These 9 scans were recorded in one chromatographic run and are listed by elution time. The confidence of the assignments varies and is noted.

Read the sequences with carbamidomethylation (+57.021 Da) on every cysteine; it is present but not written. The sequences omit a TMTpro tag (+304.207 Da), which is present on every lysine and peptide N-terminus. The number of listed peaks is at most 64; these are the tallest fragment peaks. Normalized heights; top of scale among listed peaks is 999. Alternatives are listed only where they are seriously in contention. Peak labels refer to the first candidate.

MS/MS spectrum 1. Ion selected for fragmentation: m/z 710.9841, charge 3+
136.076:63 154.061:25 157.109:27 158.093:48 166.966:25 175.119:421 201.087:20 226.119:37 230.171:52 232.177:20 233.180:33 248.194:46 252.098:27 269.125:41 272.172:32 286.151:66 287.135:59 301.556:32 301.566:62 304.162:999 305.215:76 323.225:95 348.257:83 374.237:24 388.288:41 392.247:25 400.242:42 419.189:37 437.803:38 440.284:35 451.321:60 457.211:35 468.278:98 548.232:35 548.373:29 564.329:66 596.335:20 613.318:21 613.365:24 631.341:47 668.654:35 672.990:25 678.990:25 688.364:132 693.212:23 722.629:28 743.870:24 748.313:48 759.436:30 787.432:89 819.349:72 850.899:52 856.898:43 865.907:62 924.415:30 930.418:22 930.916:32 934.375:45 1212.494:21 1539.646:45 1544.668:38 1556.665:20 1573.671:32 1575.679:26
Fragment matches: y1 (175.12), y2 (304.16), y3 (419.19), y4 (548.23), y6 (748.31), y7 (819.35), y8 (934.38), b1 (468.28), b2 (631.34), b3 (688.36), b4 (787.43), y1-H2O (157.11), y1-NH3 (158.09), y2-H2O (286.15), y2-NH3 (287.14), a1 (440.28), a4 (759.44), internal AE (201.09), Imm-Y (136.08), tag ion (305.22)
Rank 1: YYGVS(+79.97)SRDAAEEDER
Estimated probability: 50%
Runners-up: YYGVSS(+79.97)RDAAEEDER, probability 45%
These differ only in where the modification sits.
Species: Mus musculus

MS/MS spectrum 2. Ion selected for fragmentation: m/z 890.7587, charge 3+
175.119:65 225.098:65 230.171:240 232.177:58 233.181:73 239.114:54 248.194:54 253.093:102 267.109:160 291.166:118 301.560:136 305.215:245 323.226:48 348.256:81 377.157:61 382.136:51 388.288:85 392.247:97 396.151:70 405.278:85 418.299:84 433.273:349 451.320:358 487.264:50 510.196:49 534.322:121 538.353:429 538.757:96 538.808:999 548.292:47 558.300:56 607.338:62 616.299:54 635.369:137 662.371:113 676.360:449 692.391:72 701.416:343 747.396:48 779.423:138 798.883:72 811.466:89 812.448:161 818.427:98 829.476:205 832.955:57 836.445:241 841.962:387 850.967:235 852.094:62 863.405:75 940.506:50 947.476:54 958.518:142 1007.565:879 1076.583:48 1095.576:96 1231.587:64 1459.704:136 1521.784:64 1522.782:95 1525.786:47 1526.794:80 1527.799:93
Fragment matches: y1 (451.32), y2 (538.35), y3 (701.42), y4 (829.48), y5 (958.52), y6 (1095.58), y6++ (548.29), b1 (433.27), b2 (534.32), b3 (635.37), b4 (692.39), b5 (779.42), b6 (836.45), y4-H2O (811.47), y4-NH3 (812.45), y5-H2O (940.51), b6-H2O (818.43), a1 (405.28), internal DHE (382.14), internal DHEQ (510.20), tag ion (305.22)
Rank 1: QTTGSGS(+79.97)SQELDHEQYSK
Estimated probability: 50%
Runners-up: QTTGSGSS(+79.97)QELDHEQYSK, probability 45%
These differ only in where the modification sits.
Species: Mus musculus

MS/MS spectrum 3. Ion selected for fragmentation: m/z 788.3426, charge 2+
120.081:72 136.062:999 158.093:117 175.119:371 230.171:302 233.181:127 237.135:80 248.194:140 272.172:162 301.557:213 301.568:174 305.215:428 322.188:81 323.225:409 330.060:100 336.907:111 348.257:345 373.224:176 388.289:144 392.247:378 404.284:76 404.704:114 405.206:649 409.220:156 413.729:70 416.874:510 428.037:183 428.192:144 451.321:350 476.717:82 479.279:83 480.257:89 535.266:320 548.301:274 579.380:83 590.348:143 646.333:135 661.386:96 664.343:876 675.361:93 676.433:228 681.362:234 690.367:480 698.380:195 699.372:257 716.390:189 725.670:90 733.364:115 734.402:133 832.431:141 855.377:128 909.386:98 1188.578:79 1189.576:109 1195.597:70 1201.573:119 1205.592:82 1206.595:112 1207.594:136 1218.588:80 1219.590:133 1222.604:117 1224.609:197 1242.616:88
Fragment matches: y1 (175.12), y2 (322.19), y3 (409.22), y4 (480.26), y6 (664.34), b1 (392.25), b2 (479.28), y1-NH3 (158.09), y6-H2O (646.33), y7-H3PO4 (733.36), y8-H3PO4 (832.43), b3-H3PO4 (548.30), Imm-F (120.08), tag ion (305.22)
Rank 1: SSS(+79.97)VS(+79.97)PSASFR
Estimated probability: 75%
Runners-up: SSS(+79.97)VSPS(+79.97)ASFR, probability 20%
These differ only in where the modification sits.
Species: Mus musculus

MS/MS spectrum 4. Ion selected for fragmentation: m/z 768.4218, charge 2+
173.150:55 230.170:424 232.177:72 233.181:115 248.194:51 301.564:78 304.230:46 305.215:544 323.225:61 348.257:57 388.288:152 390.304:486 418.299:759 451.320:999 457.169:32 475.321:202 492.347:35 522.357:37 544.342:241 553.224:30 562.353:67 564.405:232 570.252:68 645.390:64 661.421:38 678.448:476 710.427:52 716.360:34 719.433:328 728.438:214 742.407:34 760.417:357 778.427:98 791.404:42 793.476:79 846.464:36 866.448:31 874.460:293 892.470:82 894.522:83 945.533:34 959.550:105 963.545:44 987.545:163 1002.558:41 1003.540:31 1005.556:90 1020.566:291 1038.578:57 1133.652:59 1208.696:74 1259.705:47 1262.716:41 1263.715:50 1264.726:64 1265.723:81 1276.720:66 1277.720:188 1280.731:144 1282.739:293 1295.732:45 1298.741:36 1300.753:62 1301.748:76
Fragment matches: y1 (451.32), y2 (564.41), y3 (678.45), y4 (793.48), y5 (894.52), b1 (418.30), b2 (475.32), y3-NH3 (661.42), y6-H3PO4 (963.55), y7-H3PO4 (1020.57), b3-H3PO4 (544.34), b4-H3PO4 (645.39), b5-H3PO4 (760.42), b6-H3PO4 (874.46), b7-H3PO4 (987.55), a1 (390.30), precursor-H3PO4++ (719.43), tag ion (305.22)
Rank 1: IGS(+79.97)TDNIK
Estimated probability: 85%
Runners-up: IGST(+79.97)DNIK, probability 15%
These differ only in where the modification sits.
Species: Mus musculus

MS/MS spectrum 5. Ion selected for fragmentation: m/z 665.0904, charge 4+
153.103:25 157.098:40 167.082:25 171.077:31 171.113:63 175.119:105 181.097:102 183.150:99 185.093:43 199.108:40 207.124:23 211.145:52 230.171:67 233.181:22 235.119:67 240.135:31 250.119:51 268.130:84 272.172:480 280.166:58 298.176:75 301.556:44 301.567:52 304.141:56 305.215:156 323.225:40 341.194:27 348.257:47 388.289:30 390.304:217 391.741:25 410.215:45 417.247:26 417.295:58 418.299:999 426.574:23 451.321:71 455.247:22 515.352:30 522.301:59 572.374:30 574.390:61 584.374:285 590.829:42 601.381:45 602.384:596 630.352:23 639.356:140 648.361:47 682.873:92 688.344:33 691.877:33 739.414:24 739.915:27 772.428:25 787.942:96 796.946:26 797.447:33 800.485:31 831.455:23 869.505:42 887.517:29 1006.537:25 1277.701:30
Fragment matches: y1 (175.12), y2 (272.17), b1 (418.30), b2 (515.35), b3 (602.38), b5 (800.49), y3-H3PO4 (341.19), y9-H3PO4++ (648.36), y9-H2O++ (688.34), y10-H3PO4++ (691.88), y12-H3PO4++ (796.95), b3-H2O (584.37), b6-H3PO4 (869.51), a1 (390.30), a3 (574.39), internal PS-CO (157.10), internal PS-H2O (167.08), internal PT-CO (171.11), internal PT-H2O (181.10), internal PL-CO (183.15), internal PS (185.09), internal PT (199.11), internal PH-CO (207.12), internal PL (211.15), internal PH (235.12), internal PLS-H2O (280.17), internal PLS (298.18), tag ion (305.22), y12-H3PO4++ 13C (797.45)
Rank 1: LPSPTS(+79.97)PLSPHSNKSS(+79.97)PR
Estimated probability: 60%
Runners-up: LPSPTSPLS(+79.97)PHSNKSS(+79.97)PR, probability 10%; LPSPTSPLSPHSNKS(+79.97)S(+79.97)PR, probability 5%; LPSPTSPLSPHS(+79.97)NKSS(+79.97)PR, probability 5%; none of these, probability 20%
These differ only in where the modification sits.
Species: Mus musculus

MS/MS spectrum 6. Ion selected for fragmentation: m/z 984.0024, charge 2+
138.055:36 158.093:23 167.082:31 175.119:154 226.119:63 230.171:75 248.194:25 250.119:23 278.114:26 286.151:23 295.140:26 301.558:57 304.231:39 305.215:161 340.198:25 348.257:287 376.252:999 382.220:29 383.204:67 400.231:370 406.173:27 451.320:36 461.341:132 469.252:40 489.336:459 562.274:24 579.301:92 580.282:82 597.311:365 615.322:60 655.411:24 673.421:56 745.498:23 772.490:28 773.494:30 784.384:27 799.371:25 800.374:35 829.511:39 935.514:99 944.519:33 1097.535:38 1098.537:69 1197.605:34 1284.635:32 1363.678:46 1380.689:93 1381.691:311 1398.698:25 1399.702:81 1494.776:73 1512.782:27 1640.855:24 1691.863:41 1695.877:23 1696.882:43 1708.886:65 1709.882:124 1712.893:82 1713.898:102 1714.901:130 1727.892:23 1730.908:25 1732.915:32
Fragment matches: y1 (175.12), y3 (400.23), b1 (376.25), b2 (489.34), b4 (673.42), b5 (772.49), b6 (829.51), y1-NH3 (158.09), y2-NH3 (286.15), y3-H2O (382.22), y3-NH3 (383.20), y4-H3PO4 (469.25), y5-H3PO4 (597.31), y7-H3PO4 (799.37), y10-H3PO4 (1097.54), y13-H3PO4 (1380.69), b4-H2O (655.41), a1 (348.26), a2 (461.34), internal PQ (226.12), tag ion (305.22)
Rank 1: ALPSVGLQSDQS(+79.97)PQR
Estimated probability: 90%
Runners-up: ALPSVGLQS(+79.97)DQSPQR, probability 10%
These differ only in where the modification sits.
Species: Mus musculus

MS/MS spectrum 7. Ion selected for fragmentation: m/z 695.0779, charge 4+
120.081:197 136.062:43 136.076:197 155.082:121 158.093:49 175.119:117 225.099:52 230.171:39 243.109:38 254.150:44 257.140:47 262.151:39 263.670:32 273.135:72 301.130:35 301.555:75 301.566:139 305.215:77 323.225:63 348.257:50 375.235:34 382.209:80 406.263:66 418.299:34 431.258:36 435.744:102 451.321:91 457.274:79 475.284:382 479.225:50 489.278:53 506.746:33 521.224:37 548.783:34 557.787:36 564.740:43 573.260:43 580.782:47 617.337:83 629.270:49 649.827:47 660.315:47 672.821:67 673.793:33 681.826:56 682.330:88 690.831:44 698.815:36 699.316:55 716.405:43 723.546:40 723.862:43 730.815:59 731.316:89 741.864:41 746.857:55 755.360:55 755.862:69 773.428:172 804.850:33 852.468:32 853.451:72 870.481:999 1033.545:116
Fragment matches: y1 (175.12), y2 (262.15), y3 (375.24), y4 (489.28), y5 (617.34), y6 (716.41), y7 (773.43), y8 (870.48), y8++ (435.74), y9 (1033.55), b1 (406.26), b2 (573.26), b6++ (521.22), b7++ (564.74), b9++ (673.79), b10++ (730.82), y1-NH3 (158.09), y8-H2O (852.47), y8-NH3 (853.45), b2-H3PO4 (475.28), b8-H2O++ (629.27), b10-H3PO4++ (681.83), b11-H3PO4++ (755.36), internal PG (155.08), internal SH (225.10), internal QN (243.11), internal PGV (254.15), internal HY-CO (273.14), internal HY (301.13), internal PGVQ (382.21), Imm-F (120.08), Imm-Y (136.08), tag ion (305.22), b10-H3PO4++ 13C (682.33), b10++ 13C (731.32), b11-H3PO4++ 13C (755.86)
Rank 1: TS(+79.97)PM(+15.99)SHSFANFHYPGVQNLSR
Estimated probability: 98%
Species: Mus musculus

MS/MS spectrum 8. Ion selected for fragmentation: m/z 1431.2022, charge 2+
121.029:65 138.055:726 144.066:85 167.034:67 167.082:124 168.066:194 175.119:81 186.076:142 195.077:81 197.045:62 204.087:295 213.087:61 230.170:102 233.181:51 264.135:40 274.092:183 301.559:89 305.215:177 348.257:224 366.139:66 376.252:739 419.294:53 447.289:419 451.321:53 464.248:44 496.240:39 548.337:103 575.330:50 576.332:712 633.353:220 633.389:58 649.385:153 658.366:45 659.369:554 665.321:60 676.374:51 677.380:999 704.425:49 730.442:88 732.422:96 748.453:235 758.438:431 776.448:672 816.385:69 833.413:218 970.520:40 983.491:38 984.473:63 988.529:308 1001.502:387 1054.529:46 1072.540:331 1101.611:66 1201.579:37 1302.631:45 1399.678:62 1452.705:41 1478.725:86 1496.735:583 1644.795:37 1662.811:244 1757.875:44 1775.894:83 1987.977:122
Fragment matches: y1 (175.12), y4 (464.25), y6 (665.32), y8 (833.41), y10 (1001.50), y11 (1072.54), y12 (1201.58), y13 (1302.63), y14 (1399.68), y15 (1496.74), b1 (376.25), b2 (447.29), b3 (576.33), b4 (677.38), b5 (776.45), b7 (988.53), b8 (1101.61), y8-NH3 (816.39), y10-H2O (983.49), y10-NH3 (984.47), y11-H2O (1054.53), y15-H2O (1478.73), y17-H3PO4 (1662.81), y18-H3PO4 (1775.89), y20-H3PO4 (1987.98), b4-H2O (659.37), b5-H2O (758.44), b7-H2O (970.52), a1 (348.26), a2 (419.29), a3 (548.34), a4 (649.39), a5 (748.45), internal PD (213.09), internal PPTEA (496.24), tag ion (305.22)
Rank 1: AAETVPDLPS(+79.97)PPTEAPAPASNTSTR
Estimated probability: 99%
Species: Mus musculus

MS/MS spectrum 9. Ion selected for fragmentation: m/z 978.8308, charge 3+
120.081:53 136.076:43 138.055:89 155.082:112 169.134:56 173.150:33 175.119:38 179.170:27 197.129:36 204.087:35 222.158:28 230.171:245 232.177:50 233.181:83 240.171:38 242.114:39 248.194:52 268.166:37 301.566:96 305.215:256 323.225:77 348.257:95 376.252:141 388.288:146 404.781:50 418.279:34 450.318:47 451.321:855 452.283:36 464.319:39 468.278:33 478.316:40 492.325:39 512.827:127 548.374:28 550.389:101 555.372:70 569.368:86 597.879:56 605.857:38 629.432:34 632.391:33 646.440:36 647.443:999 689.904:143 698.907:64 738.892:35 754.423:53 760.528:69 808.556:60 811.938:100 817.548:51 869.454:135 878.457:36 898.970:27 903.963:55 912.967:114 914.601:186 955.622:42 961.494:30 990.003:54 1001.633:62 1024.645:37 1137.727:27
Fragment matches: y1 (451.32), y2 (550.39), y3 (647.44), y4 (760.53), y5 (817.55), y6 (914.60), b1 (376.25), b2 (808.56), b2++ (404.78), b3 (955.62), b3++ (478.32), y3-H2O (629.43), b4-H3PO4 (1024.65), b4-H3PO4++ (512.83), b5-H3PO4 (1137.73), b5-H3PO4++ (569.37), b6-H3PO4++ (597.88), b8-H3PO4++ (698.91), b8-H2O++ (738.89), b11-H3PO4++ (878.46), a1 (348.26), internal PG (155.08), internal PV-CO (169.13), internal PV (197.13), internal PGL (268.17), Imm-F (120.08), tag ion (305.22)
Rank 1: AKFS(+79.97)IGSDEDDS(+79.97)PGLPVK
Estimated probability: 65%
Runners-up: AKFS(+79.97)IGS(+79.97)DEDDSPGLPVK, probability 35%
These differ only in where the modification sits.
Species: Mus musculus

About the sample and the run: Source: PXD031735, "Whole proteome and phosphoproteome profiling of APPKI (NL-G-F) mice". Material from Mus musculus was analysed. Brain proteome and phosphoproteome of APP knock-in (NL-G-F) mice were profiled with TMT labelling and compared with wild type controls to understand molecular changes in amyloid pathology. Conditions of this sample: material: brain. Digestion: trypsin. Instrument and fragmentation method: Q Exactive HF, HCD.